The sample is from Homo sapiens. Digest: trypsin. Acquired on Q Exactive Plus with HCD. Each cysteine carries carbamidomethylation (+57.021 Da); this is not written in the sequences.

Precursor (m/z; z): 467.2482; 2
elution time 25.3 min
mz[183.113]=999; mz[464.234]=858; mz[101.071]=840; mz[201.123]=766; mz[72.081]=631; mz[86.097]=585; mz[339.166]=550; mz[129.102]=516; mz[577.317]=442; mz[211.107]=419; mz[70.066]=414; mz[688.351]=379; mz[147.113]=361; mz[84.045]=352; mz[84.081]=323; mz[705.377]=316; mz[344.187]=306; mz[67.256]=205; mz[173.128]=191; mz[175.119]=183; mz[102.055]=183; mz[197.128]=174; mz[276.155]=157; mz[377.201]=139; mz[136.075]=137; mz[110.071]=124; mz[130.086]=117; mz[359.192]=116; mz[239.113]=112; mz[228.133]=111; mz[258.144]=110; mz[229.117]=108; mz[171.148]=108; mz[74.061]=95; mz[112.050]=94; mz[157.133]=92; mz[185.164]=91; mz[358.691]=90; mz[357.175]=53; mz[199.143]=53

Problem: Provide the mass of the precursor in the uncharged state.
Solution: Using (m/z − 1.00728) × 2, the mass is 932.482 Da.

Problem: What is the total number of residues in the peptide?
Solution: A total of 8 residues.

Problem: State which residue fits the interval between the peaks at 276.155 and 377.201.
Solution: Delta = 101.046; match: threonine (T) (residue mass 101.048).

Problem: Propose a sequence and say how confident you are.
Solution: EVQISTEK - almost certain, 99%

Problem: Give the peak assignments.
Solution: 147.113 y1; 276.155 y2; 377.201 y3; 464.234 y4; 577.317 y5; 705.377 y6; 229.117 b2; 357.175 b3; 129.102 y1-H2O; 130.086 y1-NH3; 258.144 y2-H2O; 359.192 y3-H2O; 688.351 y6-NH3; 344.187 y6-H2O++; 211.107 b2-H2O; 339.166 b3-H2O; 102.055 a1; 201.123 a2; 228.133 int VQ; 72.081 imm(V); 74.061 imm(T); 84.045 imm(E-H2O); 84.081 imm(K-NH3); 86.097 imm(L/I); 101.071 imm(Q)